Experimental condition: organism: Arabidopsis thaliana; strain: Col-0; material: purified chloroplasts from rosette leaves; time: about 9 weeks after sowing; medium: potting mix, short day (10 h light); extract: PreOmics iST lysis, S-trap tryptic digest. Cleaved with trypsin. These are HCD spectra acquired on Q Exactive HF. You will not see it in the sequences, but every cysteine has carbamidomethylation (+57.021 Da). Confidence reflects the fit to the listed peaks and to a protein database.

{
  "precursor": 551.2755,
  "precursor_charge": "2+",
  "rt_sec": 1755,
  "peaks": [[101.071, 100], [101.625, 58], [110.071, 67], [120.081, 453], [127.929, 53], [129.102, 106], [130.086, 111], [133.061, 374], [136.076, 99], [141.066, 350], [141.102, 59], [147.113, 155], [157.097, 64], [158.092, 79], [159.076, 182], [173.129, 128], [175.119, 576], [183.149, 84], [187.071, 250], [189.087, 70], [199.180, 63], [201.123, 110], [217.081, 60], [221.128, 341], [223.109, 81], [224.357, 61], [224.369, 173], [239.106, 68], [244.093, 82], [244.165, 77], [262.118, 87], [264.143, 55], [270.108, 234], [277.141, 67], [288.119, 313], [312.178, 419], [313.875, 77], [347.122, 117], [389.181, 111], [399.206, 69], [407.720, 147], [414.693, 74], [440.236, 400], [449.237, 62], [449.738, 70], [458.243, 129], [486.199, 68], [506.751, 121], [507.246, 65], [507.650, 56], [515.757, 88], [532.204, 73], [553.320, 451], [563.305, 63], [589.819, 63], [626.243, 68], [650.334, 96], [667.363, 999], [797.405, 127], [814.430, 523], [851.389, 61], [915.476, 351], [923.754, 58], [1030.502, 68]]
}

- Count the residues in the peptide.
  It contains 9 residues.

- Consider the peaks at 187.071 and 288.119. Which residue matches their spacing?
  Difference 101.048, in line with threonine (T) (residue mass 101.048).

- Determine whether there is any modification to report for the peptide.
  No.

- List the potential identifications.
  ADTFNLQHR - 99%

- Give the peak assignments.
  101.071 imm. Q, 110.071 imm. H, 120.081 imm. F, 158.092 y1-NH3, 159.076 a2, 175.119 y1, 187.071 b2, 189.087 int. DT-CO, 217.081 int. DT, 262.118 int. FN, 270.108 b3-H2O, 288.119 b3, 312.178 y2, 399.206 y6-NH3++, 407.720 y6++, 440.236 y3, 449.237 y7-H2O++, 449.738 y7-H2O++ 13C, 458.243 y7++, 506.751 y8-H2O++, 507.246 y8-NH3++, 515.757 y8++, 532.204 b5-NH3, 553.320 y4, 650.334 y5-NH3, 667.363 y5, 797.405 y6-NH3, 814.430 y6, 915.476 y7, 1030.502 y8

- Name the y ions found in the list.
  y1, y2, y3, y4, y5, y6, y7 and y8.